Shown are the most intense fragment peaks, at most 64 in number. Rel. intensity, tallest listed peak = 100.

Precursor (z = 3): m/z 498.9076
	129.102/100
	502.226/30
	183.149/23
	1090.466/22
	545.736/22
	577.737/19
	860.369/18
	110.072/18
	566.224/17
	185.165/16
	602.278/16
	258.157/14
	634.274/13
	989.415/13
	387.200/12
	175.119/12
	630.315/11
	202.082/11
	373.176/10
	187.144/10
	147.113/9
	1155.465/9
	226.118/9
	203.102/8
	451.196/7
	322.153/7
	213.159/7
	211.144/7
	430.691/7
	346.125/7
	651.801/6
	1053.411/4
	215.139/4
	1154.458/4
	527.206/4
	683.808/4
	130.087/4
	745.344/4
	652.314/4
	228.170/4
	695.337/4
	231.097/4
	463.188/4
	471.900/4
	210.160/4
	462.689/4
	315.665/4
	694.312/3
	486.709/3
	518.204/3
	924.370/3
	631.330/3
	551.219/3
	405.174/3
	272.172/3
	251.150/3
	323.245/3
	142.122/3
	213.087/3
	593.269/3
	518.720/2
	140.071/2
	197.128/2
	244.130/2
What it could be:
  KVITEDDKDEM[+15.9949]R (0.99)
Modifications: oxidation on M11
Molecular formula: C60H103N17O25S
Mass error: -1.5 ppm
Bonds covered: 11 of 11
From protein: Major facilitator superfamily (MFS) profile domain-containing protein (MEDL_10382, A0A8S3QGH7)
Residues: 106-117
Observed mass: 1493.701 Da
Peak annotations: {"y1": 175.119, "y2": 322.153, "y3": 451.196, "y4": 566.224, "y5": 694.312, "y6 2+": 405.174, "y7": 924.370, "y7 2+": 462.689, "y8": 1053.411, "y8 2+": 527.206, "y9": 1154.458, "y9 2+": 577.737, "y10 2+": 634.274, "y11 2+": 683.808, "b2": 228.170, "y2-CH4SO": 258.157, "y3-CH4SO": 387.200, "y4-CH4SO": 502.226, "y5-CH4SO": 630.315, "y6-CH4SO": 745.344, "y6-CH4SO 2+": 373.176, "y7-CH4SO": 860.369, "y7-CH4SO 2+": 430.691, "y8-CH4SO": 989.415, "y8-H2O 2+": 518.204, "y9-CH4SO": 1090.466, "y9-CH4SO 2+": 545.736, "y10-CH4SO 2+": 602.278, "b2-H2O": 210.160, "b2-NH3": 211.144, "b3-H2O": 323.245, "b11-H2O 2+": 651.801, "internal-TED": 346.125, "y7 2+ M+1": 463.188}

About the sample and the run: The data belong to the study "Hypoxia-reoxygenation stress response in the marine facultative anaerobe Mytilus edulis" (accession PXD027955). The sample is from Mytilus edulis. The sample: material: digestive gland mitochondria; extract: phosphoprotein enrichment; treatment: hypoxia-reoxygenation (10 min anoxia, 15 min reoxygenation). The enzyme used for digestion was trypsin. The instrument was Q Exactive.